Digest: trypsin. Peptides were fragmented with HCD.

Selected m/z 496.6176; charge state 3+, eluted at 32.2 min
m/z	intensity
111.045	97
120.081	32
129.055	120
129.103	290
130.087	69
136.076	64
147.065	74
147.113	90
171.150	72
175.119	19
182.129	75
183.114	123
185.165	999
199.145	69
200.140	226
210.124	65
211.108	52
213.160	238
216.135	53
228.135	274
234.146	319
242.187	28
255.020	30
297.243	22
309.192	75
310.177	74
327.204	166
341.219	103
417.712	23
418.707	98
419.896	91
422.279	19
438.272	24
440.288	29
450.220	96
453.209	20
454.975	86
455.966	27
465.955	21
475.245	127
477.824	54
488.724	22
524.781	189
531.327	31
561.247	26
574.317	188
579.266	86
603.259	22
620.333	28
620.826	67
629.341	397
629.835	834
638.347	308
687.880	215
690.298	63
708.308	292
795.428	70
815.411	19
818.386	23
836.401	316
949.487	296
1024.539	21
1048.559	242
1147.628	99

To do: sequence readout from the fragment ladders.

The precursor m/z of 496.6176 at charge 3+ translates to a neutral mass of 1486.831 Da.

Here is the y series, read from the C-terminus and starting from water plus a proton (19.018):
y1 147.113: +128.095 = K
y2 234.146: +87.033 = S
y4 450.220: +216.074 = a gap, perhaps D + T, or E + S
y5 579.266: +129.046 = E
y6 708.308: +129.042 = E
y7 836.401: +128.093 = K
y8 949.487: +113.086 = L/I
y9 1048.559: +99.072 = V
y10 1147.628: +99.069 = V
Step from the final y ion to the whole peptide (MH+): 340.21 = a stretch that the mass alone does not identify

Beginning at a proton (1.007), read the b ions from the N-terminus:
b2 213.160: +212.153 = a gap, perhaps L/I + V
b3 341.219: +128.059 = Q
b4 440.288: +99.069 = V

Partial sequence: (212.153 Da)QVVLKEE(216.074 Da)SK. Leu and Ile weigh the same, so both are written L.

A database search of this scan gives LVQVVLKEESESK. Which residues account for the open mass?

- LV: calculated 212.152, observed 212.153
- SE: calculated 216.075, observed 216.074
The whole peptide comes to 1486.824 Da, against 1486.831 measured.

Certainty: 0.99
Explained peaks:
129.103 y1-H2O+
130.087 y1-NH3+
147.113 y1+
171.150 int. VV-CO
185.165 a2+
199.145 int. VV
200.140 int. VQ-CO
213.160 b2+
216.135 y2-H2O+
228.135 int. VQ
234.146 y2+
242.187 int. LK
327.204 int. VQV
341.219 b3+
418.707 y7++
422.279 b4-H2O+
440.288 b4+
450.220 y4+
475.245 y8++
524.781 y9++
561.247 y5-H2O+
574.317 y10++
579.266 y5+
629.341 y11-H2O++
629.835 y11-NH3++
638.347 y11++
687.880 y12++
690.298 y6-H2O+
708.308 y6+
818.386 y7-H2O+
836.401 y7+
949.487 y8+
1048.559 y9+
1147.628 y10+